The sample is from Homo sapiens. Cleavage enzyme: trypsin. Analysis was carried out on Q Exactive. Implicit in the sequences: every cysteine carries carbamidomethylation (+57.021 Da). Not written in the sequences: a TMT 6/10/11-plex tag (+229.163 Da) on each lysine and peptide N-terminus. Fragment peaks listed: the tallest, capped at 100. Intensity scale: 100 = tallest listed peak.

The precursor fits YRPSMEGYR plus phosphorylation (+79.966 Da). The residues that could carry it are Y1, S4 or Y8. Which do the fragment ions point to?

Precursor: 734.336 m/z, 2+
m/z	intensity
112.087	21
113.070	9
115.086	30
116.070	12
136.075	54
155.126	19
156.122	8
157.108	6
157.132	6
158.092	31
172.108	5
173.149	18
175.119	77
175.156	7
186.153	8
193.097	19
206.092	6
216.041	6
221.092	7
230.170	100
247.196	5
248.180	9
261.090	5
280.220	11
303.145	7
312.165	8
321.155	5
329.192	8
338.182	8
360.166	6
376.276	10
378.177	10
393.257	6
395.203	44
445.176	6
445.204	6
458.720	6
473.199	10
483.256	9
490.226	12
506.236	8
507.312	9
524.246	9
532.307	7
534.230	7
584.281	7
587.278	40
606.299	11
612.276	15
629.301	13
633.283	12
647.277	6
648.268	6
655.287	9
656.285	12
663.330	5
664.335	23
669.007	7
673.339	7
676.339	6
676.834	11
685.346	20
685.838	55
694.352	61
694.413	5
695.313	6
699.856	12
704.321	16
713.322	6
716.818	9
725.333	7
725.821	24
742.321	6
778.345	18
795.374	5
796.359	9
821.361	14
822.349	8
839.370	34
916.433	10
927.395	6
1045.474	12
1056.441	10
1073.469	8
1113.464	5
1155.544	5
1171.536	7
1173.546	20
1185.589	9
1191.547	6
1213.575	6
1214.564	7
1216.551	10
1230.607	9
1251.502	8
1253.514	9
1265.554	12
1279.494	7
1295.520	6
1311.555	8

The residue carrying it is Y1: Y[Phospho]RPSMEGYR. The site that agrees with b1 at 473.199, b2 at 629.301 and y7 at 839.370 is Y1 and not S4. The ions y3 at 395.203, b2 at 629.301 and y7 at 839.370 fit Y1 and not Y8.

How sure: 99%
Matched peaks: imm. R-NH3 = 112.087; imm. Y = 136.075; y1-H2O = 157.108; y1-NH3 = 158.092; y1 = 175.119; imm. Y(ph) = 216.041; tag ion = 230.170; y2-NH3 = 321.155; y2 = 338.182; y3-NH3 = 378.177; y3 = 395.203; internal PSME = 445.176; a1 = 445.204; b1 = 473.199; y4-H2O = 506.236; y4 = 524.246; b2-NH3 = 612.276; b2 = 629.301; b8^2 = 647.277; y5 = 655.287; parent-H3PO4^2 = 685.346; parent-H2O^2 = 725.333; parent-NH3^2 = 725.821; y6 = 742.321; b4-H2O = 795.374; b4-NH3 = 796.359; y7-H2O = 821.361; y7-NH3 = 822.349; y7 = 839.370; b5-NH3 = 927.395; a6 = 1045.474; b6-NH3 = 1056.441; b6 = 1073.469; b7-NH3 = 1113.464